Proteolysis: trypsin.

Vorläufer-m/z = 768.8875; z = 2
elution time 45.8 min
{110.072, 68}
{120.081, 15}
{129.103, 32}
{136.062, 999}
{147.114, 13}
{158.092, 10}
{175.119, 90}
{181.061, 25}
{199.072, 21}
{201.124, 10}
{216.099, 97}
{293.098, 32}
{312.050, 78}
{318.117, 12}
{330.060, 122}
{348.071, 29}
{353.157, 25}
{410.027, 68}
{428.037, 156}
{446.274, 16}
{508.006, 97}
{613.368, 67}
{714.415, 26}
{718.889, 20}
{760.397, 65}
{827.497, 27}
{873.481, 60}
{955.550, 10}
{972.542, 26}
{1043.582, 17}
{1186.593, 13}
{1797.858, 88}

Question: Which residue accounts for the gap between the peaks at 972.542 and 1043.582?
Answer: The residue matching the gap of 71.040 is alanine (A), residue mass 71.037.

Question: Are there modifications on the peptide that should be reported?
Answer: No modifications to list.

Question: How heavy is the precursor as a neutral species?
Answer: M = (m/z − 1.00728) × 2 = 1535.760 Da.

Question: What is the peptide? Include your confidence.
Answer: SQYDAVLANEVTAR
Probability: 99%
Also possible: none close

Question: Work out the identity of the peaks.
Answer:
y1	175.119
y4	446.274
y7	760.397
y8	873.481
y9	972.542
y10	1043.582
b2	216.099
y1-NH3	158.092
b2-NH3	199.072

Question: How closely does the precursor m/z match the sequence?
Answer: Theoretical m/z = 768.8863, thus error = +1.6 ppm.

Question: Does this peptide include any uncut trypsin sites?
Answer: No missed cleavages.